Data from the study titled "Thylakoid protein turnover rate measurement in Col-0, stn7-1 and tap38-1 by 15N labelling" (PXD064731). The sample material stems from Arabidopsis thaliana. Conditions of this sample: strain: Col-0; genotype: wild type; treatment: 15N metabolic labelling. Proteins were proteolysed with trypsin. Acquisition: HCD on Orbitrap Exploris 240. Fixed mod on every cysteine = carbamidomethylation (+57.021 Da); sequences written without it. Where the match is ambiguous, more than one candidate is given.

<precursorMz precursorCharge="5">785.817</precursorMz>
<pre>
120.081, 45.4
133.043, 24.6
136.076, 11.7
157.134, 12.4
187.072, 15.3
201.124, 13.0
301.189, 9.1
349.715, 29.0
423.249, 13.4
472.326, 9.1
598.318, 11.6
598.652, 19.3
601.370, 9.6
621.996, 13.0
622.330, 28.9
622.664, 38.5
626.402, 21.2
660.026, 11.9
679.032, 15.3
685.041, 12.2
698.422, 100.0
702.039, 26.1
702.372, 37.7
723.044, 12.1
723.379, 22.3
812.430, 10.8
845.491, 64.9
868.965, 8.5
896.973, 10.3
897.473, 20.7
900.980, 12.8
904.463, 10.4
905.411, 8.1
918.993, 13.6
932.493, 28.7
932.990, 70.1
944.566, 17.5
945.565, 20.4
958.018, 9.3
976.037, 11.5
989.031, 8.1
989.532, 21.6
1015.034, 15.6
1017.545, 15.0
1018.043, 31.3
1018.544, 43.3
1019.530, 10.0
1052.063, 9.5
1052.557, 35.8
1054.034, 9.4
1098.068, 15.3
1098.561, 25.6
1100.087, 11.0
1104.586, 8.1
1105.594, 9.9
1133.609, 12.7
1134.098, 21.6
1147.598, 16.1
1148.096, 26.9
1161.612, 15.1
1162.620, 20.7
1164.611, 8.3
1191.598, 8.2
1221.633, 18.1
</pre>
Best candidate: AIGTEGLVAGQVVDISSEGLDLNDVGLEHLEFIHLHK
Conf.: uncertain, 60%
Alternative assignments: none found
Marked peaks: 900.98 -> y_15++, 1015.03 -> y_17++, 1100.09 -> y_19++, 1164.61 -> y_20++, 1019.53 -> y_27+++, 157.13 -> a_2, 120.08 -> Imm-F